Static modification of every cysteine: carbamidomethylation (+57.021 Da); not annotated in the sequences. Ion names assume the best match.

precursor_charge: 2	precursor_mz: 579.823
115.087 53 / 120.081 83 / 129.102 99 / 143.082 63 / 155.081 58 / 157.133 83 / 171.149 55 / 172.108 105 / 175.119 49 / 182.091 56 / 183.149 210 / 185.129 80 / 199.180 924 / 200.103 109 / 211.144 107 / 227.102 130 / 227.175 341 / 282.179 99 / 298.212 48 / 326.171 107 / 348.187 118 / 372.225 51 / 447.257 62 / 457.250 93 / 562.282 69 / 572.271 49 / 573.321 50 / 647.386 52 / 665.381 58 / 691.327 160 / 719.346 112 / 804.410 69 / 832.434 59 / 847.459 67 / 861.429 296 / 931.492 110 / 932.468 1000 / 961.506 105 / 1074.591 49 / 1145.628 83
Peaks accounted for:
m/z 348.187: y4+
m/z 447.257: y5+
m/z 562.282: y6+
m/z 691.327: y7+
m/z 804.410: y8+
m/z 861.429: y9+
m/z 932.468: y10+
m/z 227.175: b2+
m/z 298.212: b3+
m/z 129.102: y1-H2O+
m/z 199.180: a2+
m/z 157.133: int IA-CO
m/z 185.129: int IA
Call: LIAGLEDVSGGK
Probability: 99%
Modified residues: none
Theoretical neutral mass: 1157.6292 Da
Share of listed intensity explained: 60%
Cleavages seen: 7 of 11
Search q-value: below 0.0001
Precursor neutral mass: 1157.631 Da
Probably mixed in: QAPIAIALNTNEVTKR (3+, m/z 580.33): y1+ 175.119, b2+ 200.103, y7+ 847.459, y8+ 961.506, y9+ 1074.591, y10+ 1145.628

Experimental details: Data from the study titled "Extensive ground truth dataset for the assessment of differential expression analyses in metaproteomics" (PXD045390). Proteolytic enzyme: trypsin. Run on Orbitrap Exploris 480, fragmented with HCD.